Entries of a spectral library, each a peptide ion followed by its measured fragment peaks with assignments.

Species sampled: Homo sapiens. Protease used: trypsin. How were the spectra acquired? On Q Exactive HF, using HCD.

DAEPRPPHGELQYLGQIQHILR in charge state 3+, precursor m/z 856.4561
```
{187.072, 142} <b2>
{199.182, 45}
{216.558, 64}
{288.205, 108} <y2>
{303.237, 83}
{316.116, 41} <b3>
{401.287, 87} <y3>
{450.723, 59} <b8^2+>
{482.792, 61} <y8^2+>
{506.773, 59}
{529.758, 66}
{538.348, 159} <y4>
{539.340, 84} <y9^2+>
{543.754, 404} <b10^2+>
{569.271, 132} <b5>
{586.306, 70}
{588.308, 52}
{600.295, 325} <b11^2+>
{608.814, 131}
{650.326, 115}
{655.819, 51} <b12-NH3^2+>
{664.326, 700} <b12^2+>
{666.411, 228} <y5>
{731.859, 191}
{745.857, 422} <b13^2+>
{751.426, 80} <y19^3+>
{771.395, 67}
{779.492, 186} <y6>
{788.403, 47}
{802.405, 102} <b14^2+>
{802.899, 151}
{818.450, 62}
{830.920, 89} <b15^2+>
{839.441, 54}
{839.919, 45}
{847.450, 51}
{850.453, 55} <precursor-H2O^3+>
{850.786, 103} <precursor-NH3^3+>
{851.453, 108}
{894.941, 113} <b16^2+>
{900.432, 183} <b8>
{907.553, 132} <y7>
{944.505, 50}
{947.553, 93} <y8-NH3>
{952.003, 49}
{964.572, 999} <y8>
{1000.052, 82} <y17^2+>
{1012.537, 60}
{1077.660, 478} <y9>
{1084.057, 65} <b19^2+>
{1084.544, 69}
{1086.509, 107} <b10>
{1126.634, 124} <y19^2+>
{1127.614, 114}
{1171.598, 46} <a11>
{1191.653, 43}
{1199.585, 106} <b11>
{1240.720, 373} <y10>
{1327.648, 102} <b12>
{1351.766, 46} <y11-NH3>
{1368.786, 147} <y11>
{1454.812, 87}
{1481.881, 84} <y12>
{1490.723, 49} <b13>
```
Reliability: almost certain

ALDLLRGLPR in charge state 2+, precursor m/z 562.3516
```
{84.045, 86}
{84.081, 166}
{86.097, 520} <immonium L/I>
{98.060, 76}
{102.055, 51}
{104.053, 41}
{110.072, 44}
{112.087, 99} <immonium R-NH3>
{115.087, 42}
{120.081, 80}
{126.056, 121}
{136.076, 52}
{140.107, 219}
{140.580, 109}
{140.594, 74}
{140.708, 45}
{157.134, 384} <a2>
{158.092, 59} <y1-NH3>
{170.118, 53}
{172.115, 52}
{175.120, 395} <y1>
{185.092, 48}
{185.129, 154} <b2>
{195.113, 76}
{200.103, 68}
{217.136, 206}
{255.145, 210} <y2-NH3>
{272.172, 128} <y2>
{300.156, 238} <b3>
{303.221, 72}
{303.263, 92}
{343.676, 269}
{385.247, 44}
{392.203, 403}
{412.777, 999} <y7^2+>
{413.284, 268}
{440.729, 459}
{442.278, 207} <y4>
{470.293, 82} <y8^2+>
{541.345, 58}
{544.832, 76}
{553.349, 190} <precursor-H2O^2+>
{553.841, 72} <precursor-NH3^2+>
{581.354, 164} <y5-NH3>
{589.292, 80}
{607.386, 42}
{626.367, 131}
{642.322, 76}
{666.407, 48}
{682.424, 79} <b6>
{686.341, 291}
{694.433, 200} <y6-NH3>
{739.443, 120} <b7>
{749.940, 43}
{783.400, 202}
{807.518, 122} <y7-NH3>
{824.535, 110} <a8>
{844.472, 47}
{852.532, 238} <b8>
{879.541, 58}
{880.450, 199}
{922.546, 310} <y8-NH3>
{949.581, 73} <b9>
{967.599, 69}
```
Reliability: almost certain